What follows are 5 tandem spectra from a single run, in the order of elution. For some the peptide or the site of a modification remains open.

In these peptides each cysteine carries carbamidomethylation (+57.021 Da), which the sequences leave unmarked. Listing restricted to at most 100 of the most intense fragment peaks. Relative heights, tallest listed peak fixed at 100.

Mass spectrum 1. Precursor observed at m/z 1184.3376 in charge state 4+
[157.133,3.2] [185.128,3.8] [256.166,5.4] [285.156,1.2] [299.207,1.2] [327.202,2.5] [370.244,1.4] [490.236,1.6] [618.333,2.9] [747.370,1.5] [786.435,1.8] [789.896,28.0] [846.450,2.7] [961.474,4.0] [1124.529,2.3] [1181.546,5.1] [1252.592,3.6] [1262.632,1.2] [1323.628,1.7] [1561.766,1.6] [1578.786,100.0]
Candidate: YHGKTIPIDGDFFSYTRHEPVGVCGQIIPWNFPLLM[Oxidation]QAWK - toss-up; TAGYVGFGFSPTGAMASADIVVGGVAHGRPYLQDYFTNANRELKK isolated at M+1 - long shot
Identified fragments for the first candidate: 1578.786 [b(14)], 789.896 [b(14)²⁺], 1181.546 [b(20)²⁺], 1124.529 [b(19)-NH3²⁺], 256.166 [internal VGV]

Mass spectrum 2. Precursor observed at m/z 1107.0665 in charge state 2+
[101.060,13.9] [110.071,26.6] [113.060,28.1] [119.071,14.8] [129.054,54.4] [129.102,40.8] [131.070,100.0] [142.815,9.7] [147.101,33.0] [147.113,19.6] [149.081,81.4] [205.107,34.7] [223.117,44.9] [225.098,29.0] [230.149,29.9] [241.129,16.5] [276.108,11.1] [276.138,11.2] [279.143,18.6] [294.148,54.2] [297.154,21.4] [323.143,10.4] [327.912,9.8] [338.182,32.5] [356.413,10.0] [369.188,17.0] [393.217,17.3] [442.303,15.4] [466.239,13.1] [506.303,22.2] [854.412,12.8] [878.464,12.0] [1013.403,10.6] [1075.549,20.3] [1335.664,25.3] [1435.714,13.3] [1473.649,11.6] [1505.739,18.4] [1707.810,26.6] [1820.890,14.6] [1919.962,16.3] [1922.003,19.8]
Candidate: SHIQQLRVEEDVASDLVM[Oxidation]K - very likely
Identified fragments: 147.113 [y(1)], 294.148 [y(2)], 393.217 [y(3)], 506.303 [y(4)], 878.464 [y(8)], 225.098 [b(2)], 338.182 [b(3)], 466.239 [b(4)], 1335.664 [b(11)], 1707.810 [b(15)], 854.412 [b(15)²⁺], 1820.890 [b(16)], 1919.962 [b(17)], 129.102 [y(1)-H2O], 230.149 [y(2)-CH4SO], 276.138 [y(2)-H2O], 442.303 [y(4)-CH4SO], 110.071 [H immonium]

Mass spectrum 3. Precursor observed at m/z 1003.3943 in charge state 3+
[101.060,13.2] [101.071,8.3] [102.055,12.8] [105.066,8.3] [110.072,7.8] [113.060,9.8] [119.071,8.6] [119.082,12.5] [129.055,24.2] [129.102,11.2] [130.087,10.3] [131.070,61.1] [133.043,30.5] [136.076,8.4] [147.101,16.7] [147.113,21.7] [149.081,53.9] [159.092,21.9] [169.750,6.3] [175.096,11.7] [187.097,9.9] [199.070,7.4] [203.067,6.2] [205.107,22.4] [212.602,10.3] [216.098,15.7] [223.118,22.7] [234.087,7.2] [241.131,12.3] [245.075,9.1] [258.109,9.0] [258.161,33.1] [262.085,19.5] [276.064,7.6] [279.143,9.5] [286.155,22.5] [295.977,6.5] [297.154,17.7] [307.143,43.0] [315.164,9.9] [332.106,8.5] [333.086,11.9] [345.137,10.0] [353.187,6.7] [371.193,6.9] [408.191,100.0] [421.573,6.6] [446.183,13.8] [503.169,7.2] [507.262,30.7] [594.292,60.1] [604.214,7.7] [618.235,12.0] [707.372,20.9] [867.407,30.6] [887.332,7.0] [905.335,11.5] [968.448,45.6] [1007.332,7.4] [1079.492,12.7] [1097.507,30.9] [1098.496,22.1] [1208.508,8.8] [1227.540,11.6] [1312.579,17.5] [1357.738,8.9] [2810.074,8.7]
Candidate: WVCDGSAECQDGSDESQETCLSVTCK - near certain
Identified fragments: 147.113 [y(1)], 307.143 [y(2)], 408.191 [y(3)], 507.262 [y(4)], 594.292 [y(5)], 707.372 [y(6)], 867.407 [y(7)], 968.448 [y(8)], 1097.507 [y(9)], 1312.579 [y(11)], 286.155 [b(2)], 446.183 [b(3)], 618.235 [b(5)], 905.335 [b(8)], 129.102 [y(1)-H2O], 130.087 [y(1)-NH3], 1079.492 [y(9)-H2O], 1208.508 [y(10)-NH3], 887.332 [b(8)-H2O], 258.161 [a(2)], 203.067 [internal SD], 216.098 [internal SQ], 245.075 [internal DE], 258.109 [internal QE], 262.085 [internal TC], 276.064 [internal CD], 332.106 [internal SDE], 333.086 [internal CDG], 101.071 [Q immonium], 102.055 [E immonium], 133.043 [C(cam) immonium], 159.092 [W immonium]

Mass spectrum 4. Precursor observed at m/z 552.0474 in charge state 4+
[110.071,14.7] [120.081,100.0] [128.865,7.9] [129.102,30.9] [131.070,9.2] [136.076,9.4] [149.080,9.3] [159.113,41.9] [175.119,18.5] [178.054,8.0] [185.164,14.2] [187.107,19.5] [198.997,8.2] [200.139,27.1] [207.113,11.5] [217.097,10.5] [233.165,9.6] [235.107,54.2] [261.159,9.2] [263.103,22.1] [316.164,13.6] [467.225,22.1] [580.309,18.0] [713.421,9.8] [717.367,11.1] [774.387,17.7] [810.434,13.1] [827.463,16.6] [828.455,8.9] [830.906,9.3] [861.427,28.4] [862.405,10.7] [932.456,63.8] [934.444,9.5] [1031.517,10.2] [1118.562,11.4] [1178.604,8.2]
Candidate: KEKDVLNIFSVASGHLYER - near certain
Identified fragments: 175.119 [y(1)], 467.225 [y(3)], 580.309 [y(4)], 717.367 [y(5)], 774.387 [y(6)], 861.427 [y(7)], 932.456 [y(8)], 1031.517 [y(9)], 1118.562 [y(10)], 713.421 [b(6)], 827.463 [b(7)], 810.434 [b(7)-NH3], 159.113 [internal SV-CO], 187.107 [internal SV], 207.113 [internal FS-CO], 217.097 [internal FS-H2O], 233.165 [internal IF-CO], 235.107 [internal FS], 261.159 [internal IF], 110.071 [H immonium], 120.081 [F immonium], 136.076 [Y immonium]

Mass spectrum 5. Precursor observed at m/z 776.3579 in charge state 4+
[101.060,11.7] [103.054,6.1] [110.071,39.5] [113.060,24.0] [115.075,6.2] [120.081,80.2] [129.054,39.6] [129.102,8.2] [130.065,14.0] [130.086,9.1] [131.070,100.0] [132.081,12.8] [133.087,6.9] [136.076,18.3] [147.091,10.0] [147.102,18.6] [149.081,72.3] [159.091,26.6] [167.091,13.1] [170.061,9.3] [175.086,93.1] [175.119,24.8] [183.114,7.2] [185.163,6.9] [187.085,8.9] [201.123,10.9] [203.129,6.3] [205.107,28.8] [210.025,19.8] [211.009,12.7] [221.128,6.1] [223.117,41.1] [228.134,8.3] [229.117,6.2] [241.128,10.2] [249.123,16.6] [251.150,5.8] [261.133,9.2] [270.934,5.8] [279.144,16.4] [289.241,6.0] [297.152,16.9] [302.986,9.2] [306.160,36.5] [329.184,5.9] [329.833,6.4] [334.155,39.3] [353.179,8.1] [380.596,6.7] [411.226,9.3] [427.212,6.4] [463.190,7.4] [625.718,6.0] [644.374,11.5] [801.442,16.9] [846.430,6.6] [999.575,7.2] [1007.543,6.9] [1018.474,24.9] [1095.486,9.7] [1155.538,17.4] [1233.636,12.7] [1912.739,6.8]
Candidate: FWEVISDEHGIDPTGTYHGDSDLQLDR - very likely
Identified fragments: 175.119 [y(1)], 644.374 [y(5)], 846.430 [y(7)], 1018.474 [y(9)], 1155.538 [y(10)], 334.155 [b(2)], 463.190 [b(3)], 306.160 [a(2)], 110.071 [H immonium], 120.081 [F immonium], 136.076 [Y immonium], 159.091 [W immonium]

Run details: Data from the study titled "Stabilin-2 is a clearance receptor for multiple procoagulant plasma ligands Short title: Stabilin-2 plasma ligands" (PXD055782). The analysed material came from Homo sapiens. Sample conditions: material: cultured cells incubated with human plasma; treatment: human plasma and biotin (TurboID proximity labeling); extract: streptavidin pull-down of biotinylated proteins. The protease used was trypsin. Which instrument and fragmentation? Q Exactive and HCD.